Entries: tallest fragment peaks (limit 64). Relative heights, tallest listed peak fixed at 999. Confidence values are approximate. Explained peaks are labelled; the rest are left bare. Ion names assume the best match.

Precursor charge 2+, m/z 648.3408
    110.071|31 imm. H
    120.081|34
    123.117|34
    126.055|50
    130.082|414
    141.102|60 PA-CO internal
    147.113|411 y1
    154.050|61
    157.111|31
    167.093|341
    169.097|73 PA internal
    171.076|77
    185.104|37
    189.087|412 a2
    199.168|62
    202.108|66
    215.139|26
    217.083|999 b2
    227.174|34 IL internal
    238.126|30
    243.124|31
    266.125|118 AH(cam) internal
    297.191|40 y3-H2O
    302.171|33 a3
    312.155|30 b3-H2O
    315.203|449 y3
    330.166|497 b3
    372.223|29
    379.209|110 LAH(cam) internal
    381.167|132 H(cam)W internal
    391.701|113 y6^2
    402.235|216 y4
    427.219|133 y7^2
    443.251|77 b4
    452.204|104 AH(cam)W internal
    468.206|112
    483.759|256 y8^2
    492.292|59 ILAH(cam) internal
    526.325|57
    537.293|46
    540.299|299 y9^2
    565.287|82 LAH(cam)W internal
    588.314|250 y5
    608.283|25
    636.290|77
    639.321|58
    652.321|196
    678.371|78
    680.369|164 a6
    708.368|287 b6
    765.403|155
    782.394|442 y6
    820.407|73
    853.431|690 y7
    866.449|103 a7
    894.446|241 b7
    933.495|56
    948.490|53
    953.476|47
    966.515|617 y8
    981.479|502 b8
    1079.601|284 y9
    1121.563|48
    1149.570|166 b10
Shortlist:
* SEILAH(cam)WSPAK: 90%
Calculated mass: 1294.6670 Da
Precursor mass error: +0.0 ppm
Intensity explained: 78%
Backbone bonds with an ion: 8 of 10
Measured neutral mass: 1294.667 Da
Order not fixed by the main ion series: S1-E2, P9-A10

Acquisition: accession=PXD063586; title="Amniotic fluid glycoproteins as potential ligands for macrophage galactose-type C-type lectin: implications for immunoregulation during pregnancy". The origin of the sample is Homo sapiens. Experimental condition: material: amniotic fluid. Enzyme used for proteolysis: trypsin. Which instrument? Orbitrap Exploris 480.